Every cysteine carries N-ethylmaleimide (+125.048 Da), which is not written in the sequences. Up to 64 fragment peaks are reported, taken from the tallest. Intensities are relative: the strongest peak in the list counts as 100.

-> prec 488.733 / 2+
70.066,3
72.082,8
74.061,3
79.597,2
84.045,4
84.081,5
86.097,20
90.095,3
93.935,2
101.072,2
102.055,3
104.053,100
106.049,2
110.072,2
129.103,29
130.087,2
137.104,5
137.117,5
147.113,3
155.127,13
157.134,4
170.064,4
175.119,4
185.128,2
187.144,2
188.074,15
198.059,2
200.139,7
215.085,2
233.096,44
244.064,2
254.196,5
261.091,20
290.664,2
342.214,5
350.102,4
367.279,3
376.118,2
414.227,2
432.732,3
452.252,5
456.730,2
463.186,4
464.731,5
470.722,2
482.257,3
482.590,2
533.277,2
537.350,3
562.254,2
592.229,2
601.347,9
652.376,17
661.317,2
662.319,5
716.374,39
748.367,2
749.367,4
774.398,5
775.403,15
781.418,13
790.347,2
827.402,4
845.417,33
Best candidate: MEDSM[Oxidation]LVK[Label:13C(6)15N(2)] (confident, 99%)
Mods: oxidation on M5 and a heavy SILAC label on K8
Formula: C33[13C]6H69N7[15N]2O15S2
Monoisotopic mass: 975.4497 Da
Intensity explained: 67%
Order not fixed by the main ion series: S4-M5
Ions assigned:
m/z 104.053: immonium M
m/z 233.096: a2
m/z 716.374: y6
m/z 845.417: y7
m/z 86.097: immonium L/I
m/z 261.091: b2
m/z 652.376: y6-64
m/z 155.127: y1
m/z 781.418: y7-64
m/z 601.347: y5
m/z 72.082: immonium V
m/z 137.117: y1-18
m/z 254.196: y2
m/z 827.402: y7-18
m/z 350.102: int DSM[Oxidation]
m/z 84.045: immonium E-18
m/z 463.186: int DSM[Oxidation]L
m/z 537.350: y5-64
m/z 102.055: immonium E
m/z 367.279: y3
m/z 456.730: p-64(2+)
m/z 376.118: b3

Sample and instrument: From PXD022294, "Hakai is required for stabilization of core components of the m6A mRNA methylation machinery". The material is from Drosophila melanogaster. Sample details: strain: S2R+; material: cells; silac mix: Hakai knockdown (heavy) vs lacZ control knockdown (light), forward. Digested with trypsin. Spectra were recorded on Q Exactive Plus using HCD fragmentation.